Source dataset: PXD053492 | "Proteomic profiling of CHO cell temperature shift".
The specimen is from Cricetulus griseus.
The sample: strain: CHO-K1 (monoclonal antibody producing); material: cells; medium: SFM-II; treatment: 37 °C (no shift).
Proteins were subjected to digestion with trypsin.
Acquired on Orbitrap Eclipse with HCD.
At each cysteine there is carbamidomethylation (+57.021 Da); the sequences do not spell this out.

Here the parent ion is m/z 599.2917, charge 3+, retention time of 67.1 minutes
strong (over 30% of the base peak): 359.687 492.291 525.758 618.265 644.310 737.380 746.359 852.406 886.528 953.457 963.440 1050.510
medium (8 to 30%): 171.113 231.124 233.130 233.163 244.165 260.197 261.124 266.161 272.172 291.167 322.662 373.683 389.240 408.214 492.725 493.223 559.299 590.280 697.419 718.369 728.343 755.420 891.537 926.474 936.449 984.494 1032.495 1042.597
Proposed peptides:
  KHFEGFPTDSNFELK	99%
Theoretical neutral mass: 1794.8577 Da | Intensity explained: 42% | Backbone bonds with an ion: 7 of 14 | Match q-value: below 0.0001 | Neutral mass: 1794.853 Da | Order not fixed by the main ion series: K1-H2, F3-F6, S10-F12, L14-K15
Peak annotations: y2 260.197, b2 266.161, b6^2 373.683, y3 389.240, y9^2 525.758, a6 718.369, y6 737.380, b6 746.359, y7 852.406, y8 953.457, y9-H2O 1032.495, y9 1050.510